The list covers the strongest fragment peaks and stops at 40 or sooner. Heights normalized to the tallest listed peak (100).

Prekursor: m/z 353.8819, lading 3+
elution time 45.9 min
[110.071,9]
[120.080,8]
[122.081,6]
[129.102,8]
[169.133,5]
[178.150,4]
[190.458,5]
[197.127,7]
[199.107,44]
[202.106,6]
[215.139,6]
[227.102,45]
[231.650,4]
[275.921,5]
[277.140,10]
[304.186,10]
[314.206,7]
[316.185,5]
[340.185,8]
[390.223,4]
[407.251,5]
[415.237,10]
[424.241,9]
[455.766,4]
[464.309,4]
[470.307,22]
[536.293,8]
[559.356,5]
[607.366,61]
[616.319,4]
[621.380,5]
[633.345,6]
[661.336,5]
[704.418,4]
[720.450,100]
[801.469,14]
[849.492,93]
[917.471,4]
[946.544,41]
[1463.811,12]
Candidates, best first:
1) IPELHRPVV (0.99)
Mods: none; Molecular formula: C49H82N14O12; Theoretical neutral mass: 1058.6237 Da; Explained intensity: 76%; Bond coverage: 6 of 8; From protein: ATP-dependent DNA helicase DDX31 (DDX31, Q9H8H2); Protein's organism: Homo sapiens; Order taken from the database: P7-V9
Assigned peaks:
314.206: y_3
470.307: y_4
607.366: y_5
304.186: y_5++
720.450: y_6
849.492: y_7
946.544: y_8
316.185: y_8+++
340.185: b_3
169.133: internal PV-CO
197.127: internal PV
199.107: internal PE-CO
227.102: internal PE
407.251: internal LHR
536.293: internal ELHR
633.345: internal PELHR
110.071: immonium H

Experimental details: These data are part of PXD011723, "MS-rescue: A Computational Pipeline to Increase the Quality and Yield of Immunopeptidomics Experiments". Sample source (organism): Homo sapiens. Keep in mind that nobody digested this sample with a protease before measuring it. Source instrument: Orbitrap Fusion Lumos.